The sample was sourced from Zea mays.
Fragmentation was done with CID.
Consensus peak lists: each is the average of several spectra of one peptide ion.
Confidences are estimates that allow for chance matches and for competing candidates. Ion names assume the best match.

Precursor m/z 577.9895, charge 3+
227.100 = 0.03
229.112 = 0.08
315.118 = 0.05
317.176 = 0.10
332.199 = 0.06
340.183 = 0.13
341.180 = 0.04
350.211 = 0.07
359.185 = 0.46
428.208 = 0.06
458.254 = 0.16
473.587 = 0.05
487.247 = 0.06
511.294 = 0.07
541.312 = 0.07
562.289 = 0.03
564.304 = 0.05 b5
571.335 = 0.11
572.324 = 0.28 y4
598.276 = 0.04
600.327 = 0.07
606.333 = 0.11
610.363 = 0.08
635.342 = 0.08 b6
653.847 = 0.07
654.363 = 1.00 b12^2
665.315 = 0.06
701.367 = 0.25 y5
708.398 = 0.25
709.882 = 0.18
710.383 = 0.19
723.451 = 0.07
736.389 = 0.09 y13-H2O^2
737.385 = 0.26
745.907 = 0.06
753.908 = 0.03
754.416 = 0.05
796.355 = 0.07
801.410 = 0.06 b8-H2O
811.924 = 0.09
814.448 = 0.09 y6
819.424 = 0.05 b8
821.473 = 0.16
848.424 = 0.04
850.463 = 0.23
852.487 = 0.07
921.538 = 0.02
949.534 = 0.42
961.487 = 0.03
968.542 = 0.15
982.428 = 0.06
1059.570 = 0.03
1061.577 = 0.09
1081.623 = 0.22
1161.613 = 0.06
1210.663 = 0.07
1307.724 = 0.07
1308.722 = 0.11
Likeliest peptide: ELLAHAPSVLEFLHR [99%]
Formula: C80H126N22O21 | Calculated monoisotopic mass: 1730.9468 Da | Intensity explained: 27% | Backbone bonds with an ion: 7 of 14